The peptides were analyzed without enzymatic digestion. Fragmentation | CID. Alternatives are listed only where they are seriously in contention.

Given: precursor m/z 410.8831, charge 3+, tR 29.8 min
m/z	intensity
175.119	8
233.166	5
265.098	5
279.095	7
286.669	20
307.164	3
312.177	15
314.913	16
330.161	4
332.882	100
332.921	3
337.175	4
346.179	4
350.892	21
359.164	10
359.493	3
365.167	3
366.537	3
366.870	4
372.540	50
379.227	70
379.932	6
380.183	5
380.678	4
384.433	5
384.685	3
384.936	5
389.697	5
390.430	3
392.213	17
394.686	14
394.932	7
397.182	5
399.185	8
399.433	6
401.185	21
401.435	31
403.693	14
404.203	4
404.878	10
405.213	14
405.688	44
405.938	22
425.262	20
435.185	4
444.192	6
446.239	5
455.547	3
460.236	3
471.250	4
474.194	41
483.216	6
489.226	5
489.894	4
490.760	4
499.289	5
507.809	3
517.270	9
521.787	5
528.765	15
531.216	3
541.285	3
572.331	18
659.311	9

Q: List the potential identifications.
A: DSRDGKFIHR (0.99)

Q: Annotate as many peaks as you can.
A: 175.119: y1; 312.177: y2; 425.262: y3; 572.331: y4; 286.669: y4++; 379.227: y6++; 372.540: y9+++; 359.164: b3; 474.194: b4; 531.216: b5; 659.311: b6; 330.161: b6++; 403.693: b7++; 460.236: b8++; 528.765: b9++; 394.686: b7-H2O++; 404.878: parent-H2O+++; 405.213: parent-H2O+++ 13C